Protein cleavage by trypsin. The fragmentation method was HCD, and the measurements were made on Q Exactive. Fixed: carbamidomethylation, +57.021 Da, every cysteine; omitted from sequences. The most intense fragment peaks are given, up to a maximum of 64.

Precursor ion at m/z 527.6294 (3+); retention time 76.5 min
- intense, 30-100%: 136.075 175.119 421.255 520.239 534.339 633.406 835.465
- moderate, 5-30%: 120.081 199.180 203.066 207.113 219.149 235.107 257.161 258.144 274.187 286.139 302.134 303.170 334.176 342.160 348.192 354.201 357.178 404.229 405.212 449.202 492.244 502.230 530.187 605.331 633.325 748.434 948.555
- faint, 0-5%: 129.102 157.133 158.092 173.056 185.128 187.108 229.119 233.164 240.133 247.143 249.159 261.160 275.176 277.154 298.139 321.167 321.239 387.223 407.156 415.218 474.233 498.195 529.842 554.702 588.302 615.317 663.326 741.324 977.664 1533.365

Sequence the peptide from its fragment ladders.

A precursor at m/z 527.6294 with charge 3+ means a neutral mass of 1579.866 Da.

The y ladder begins at 19.018 (water plus a proton) and is read from the C-terminus:
y1 175.119: +156.101 = R
y2 274.187: +99.068 = V
y3 421.255: +147.068 = F
y4 534.339: +113.084 = L/I
y5 633.406: +99.067 = V
y6 748.434: +115.028 = D
y7 835.465: +87.031 = S
y8 948.555: +113.090 = L/I
Step from the final y ion to the whole peptide (MH+): 632.32 = residues left unassigned

b ions read from the N-terminal end; the starting point is a proton (1.007):
b2 173.056: +172.049 = a gap that fits D + G (order open)
b3 286.139: +113.083 = L/I
b4 449.202: +163.063 = Y
b5 520.239: +71.037 = A
b6 633.325: +113.086 = L/I

From these steps alone: <172.049>LYALLSDVLFVR. L is written for L/I.

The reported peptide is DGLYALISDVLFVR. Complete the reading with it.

- DG: calculated 172.048, observed 172.049
The whole peptide comes to 1579.861 Da, against 1579.866 measured.

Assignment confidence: 99%
Annotated peaks: 120.08: imm. F, 136.08: imm. Y, 157.13: internal AL-CO, 158.09: y1-NH3, 173.06: b2, 175.12: y1, 185.13: internal AL, 203.07: internal SD, 207.11: internal YA-CO, 219.15: internal FV-CO, 233.16: internal LF-CO, 235.11: internal YA, 247.14: internal FV, 249.16: internal LY-CO, 257.16: y2-NH3, 258.14: a3, 261.16: internal LF, 274.19: y2, 277.15: internal LY, 286.14: b3, 302.13: internal SDV, 334.18: internal GLY, 348.19: internal LYA, 404.23: y3-NH3, 405.21: internal GLYA, 415.22: internal ISDV, 421.26: y3, 449.20: b4, 492.24: a5, 502.23: b5-H2O, 520.24: b5, 534.34: y4, 605.33: a6, 615.32: b6-H2O, 633.33: b6, 633.41: y5, 748.43: y6, 835.47: y7, 948.56: y8